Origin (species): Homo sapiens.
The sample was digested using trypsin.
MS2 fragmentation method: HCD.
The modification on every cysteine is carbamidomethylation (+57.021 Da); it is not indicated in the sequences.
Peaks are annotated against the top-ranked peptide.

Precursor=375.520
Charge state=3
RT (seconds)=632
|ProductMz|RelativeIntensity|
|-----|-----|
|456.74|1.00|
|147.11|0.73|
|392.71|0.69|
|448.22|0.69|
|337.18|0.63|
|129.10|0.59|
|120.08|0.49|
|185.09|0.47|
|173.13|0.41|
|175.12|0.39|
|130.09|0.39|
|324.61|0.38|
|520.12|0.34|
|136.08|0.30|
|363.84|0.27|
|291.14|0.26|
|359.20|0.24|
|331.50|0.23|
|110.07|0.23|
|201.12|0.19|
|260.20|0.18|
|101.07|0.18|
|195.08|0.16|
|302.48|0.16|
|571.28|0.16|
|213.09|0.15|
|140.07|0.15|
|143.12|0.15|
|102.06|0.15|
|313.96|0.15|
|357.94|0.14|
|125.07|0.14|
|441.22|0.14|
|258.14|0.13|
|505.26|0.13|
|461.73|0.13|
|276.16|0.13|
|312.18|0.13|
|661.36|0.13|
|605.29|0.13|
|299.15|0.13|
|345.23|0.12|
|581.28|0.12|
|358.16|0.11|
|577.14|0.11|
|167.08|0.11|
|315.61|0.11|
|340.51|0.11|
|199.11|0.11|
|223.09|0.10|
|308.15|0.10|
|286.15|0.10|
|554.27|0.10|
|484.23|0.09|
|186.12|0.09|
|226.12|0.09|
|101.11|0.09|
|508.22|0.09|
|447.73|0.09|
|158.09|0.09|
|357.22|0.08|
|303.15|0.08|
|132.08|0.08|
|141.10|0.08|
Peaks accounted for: 175.12 y1 +R, 359.20 y3 +SP, 571.28 y5 +PD, 286.15 y5^2+, 392.71 y7^2+ +GR, 456.74 y8^2+ +Q, 505.26 y9^2+ +P, 337.18 y9^3+, 213.09 b2 +DP, 554.27 b5 +QGR, 158.09 y1-NH3, 447.73 y8-H2O^2+, 448.22 y8-NH3^2+, 195.08 b2-H2O, 185.09 a2, 101.07 imm. Q
Best match: DPQGRPDSPR
Posterior probability: 0.99
Runners-up: n/a
Chemical formula: C45H73N17O17
Backbone bonds with an ion: 6 of 9
Source protein: Metabotropic glycine receptor (GPR158, Q5T848)
Position in protein: 27-36
Protein's organism: Homo sapiens